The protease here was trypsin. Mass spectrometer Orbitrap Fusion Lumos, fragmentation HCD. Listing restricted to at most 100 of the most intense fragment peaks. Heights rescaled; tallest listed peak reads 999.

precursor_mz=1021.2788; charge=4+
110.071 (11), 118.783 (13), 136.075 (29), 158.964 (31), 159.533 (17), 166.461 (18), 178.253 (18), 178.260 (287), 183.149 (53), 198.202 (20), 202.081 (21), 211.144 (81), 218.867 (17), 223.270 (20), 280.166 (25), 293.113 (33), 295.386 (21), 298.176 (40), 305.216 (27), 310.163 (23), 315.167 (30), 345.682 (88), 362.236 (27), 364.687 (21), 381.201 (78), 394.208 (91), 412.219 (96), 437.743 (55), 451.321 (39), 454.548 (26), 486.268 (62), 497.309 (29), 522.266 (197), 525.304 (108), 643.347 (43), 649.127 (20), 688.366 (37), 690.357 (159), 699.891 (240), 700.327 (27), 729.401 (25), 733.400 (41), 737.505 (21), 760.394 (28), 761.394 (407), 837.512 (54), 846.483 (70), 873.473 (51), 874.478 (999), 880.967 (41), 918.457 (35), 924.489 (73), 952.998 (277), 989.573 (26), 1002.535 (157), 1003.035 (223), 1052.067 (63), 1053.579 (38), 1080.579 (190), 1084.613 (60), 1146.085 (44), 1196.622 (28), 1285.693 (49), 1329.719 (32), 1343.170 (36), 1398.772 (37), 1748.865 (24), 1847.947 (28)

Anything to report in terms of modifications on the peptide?
The answer is yes: a TMTpro tag on the N-terminus, carbamidomethylation on C2 and a TMTpro tag on K32.

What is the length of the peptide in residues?
A total of 32 residues.

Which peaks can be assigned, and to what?
b6 874.478 | b5 761.394 | y14++ 952.998 | y15++ isotope 1003.035 | b2 522.266 | y17++ 1080.579 | b4 690.357 | y15++ 1002.535 | int PLSNL 525.304 | int PLSN 412.219 | int LP 211.144 | y13++ 924.489 | a6 846.483 | y16++ 1052.067 | b8 1084.613 | y4 837.512 | int LP-CO 183.149 | b10 1285.693 | a5 733.400 | y12++ 880.967 | int PLS 298.176 | y1 451.321 | y6 1053.579 | b11 1398.772 | int PLSNLY 688.366 | int YE 293.113 | int LSN 315.167 | immonium Y 136.075 | y19++ 1196.622 | b1 362.236 | whole tag 305.216 | int PLS-H2O 280.166 | y9++ 729.401 | int SN 202.081

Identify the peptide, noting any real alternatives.
(tmtpro)-GC(cam)PAALPLSNLYETMGVVGSTTTQLYTDRTEK(tmtpro)
Reliability: 0.90